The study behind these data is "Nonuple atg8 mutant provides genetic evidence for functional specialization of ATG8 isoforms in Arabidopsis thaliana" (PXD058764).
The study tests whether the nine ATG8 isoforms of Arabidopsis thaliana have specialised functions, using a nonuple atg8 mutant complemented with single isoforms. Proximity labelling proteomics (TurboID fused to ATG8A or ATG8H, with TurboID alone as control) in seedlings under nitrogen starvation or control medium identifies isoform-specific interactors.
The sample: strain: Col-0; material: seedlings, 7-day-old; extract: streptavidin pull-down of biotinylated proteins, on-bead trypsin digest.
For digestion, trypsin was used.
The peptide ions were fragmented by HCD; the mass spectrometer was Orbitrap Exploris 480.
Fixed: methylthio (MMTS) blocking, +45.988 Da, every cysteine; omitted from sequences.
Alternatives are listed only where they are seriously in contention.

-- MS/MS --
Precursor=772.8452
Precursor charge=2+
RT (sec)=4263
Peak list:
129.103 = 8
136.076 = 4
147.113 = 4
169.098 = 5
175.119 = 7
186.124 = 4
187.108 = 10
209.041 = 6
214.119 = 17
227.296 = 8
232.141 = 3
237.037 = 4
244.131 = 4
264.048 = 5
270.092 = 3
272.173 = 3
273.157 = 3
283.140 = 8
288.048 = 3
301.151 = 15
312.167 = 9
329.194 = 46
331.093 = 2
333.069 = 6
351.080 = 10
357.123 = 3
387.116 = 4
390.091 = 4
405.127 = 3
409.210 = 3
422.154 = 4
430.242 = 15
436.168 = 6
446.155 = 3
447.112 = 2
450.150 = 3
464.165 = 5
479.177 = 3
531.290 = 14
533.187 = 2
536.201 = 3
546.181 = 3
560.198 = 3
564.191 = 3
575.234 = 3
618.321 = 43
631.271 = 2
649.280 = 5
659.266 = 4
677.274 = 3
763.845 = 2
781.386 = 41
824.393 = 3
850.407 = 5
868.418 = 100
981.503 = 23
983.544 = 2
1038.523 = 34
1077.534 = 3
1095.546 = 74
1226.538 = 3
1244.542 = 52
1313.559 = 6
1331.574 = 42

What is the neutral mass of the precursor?
1543.676 Da = 2 × (m/z − 1.00728).

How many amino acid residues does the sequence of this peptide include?
Residue count: 16.

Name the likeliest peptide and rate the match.
GGVSCGGLSYSTTPGR, very strong

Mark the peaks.
175.119  y1
232.141  y2
329.194  y3
430.242  y4
531.290  y5
618.321  y6
781.386  y7
868.418  y8
981.503  y9
1038.523  y10
1095.546  y11
1244.542  y12
1331.574  y13
214.119  b3
301.151  b4
450.150  b5
564.191  b7
677.274  b8
1313.559  b14
312.167  y3-NH3
850.407  y8-H2O
1077.534  y11-H2O
1226.538  y12-H2O
283.140  b4-H2O
546.181  b7-H2O
659.266  b8-H2O
186.124  a3
273.157  a4
422.154  a5
536.201  a7
649.280  a8
763.845  precursor-H2O(2+)
169.098  int. VS-H2O
187.108  int. VS
209.041  int. SC-CO
237.037  int. SC
244.131  int. GVS
264.048  int. CGG
351.080  int. SCGG
136.076  immonium Y

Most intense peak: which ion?
The annotation at m/z 868.418 is y8, which stands for the last 8 residues (SYSTTPGR), charge 1+.

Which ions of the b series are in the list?
b3, b4, b5, b7, b8 and b14.

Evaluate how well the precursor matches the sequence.
Referenced to the computed m/z of 772.8452, the error is 0.0 ppm.

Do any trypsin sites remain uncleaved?
No missed sites.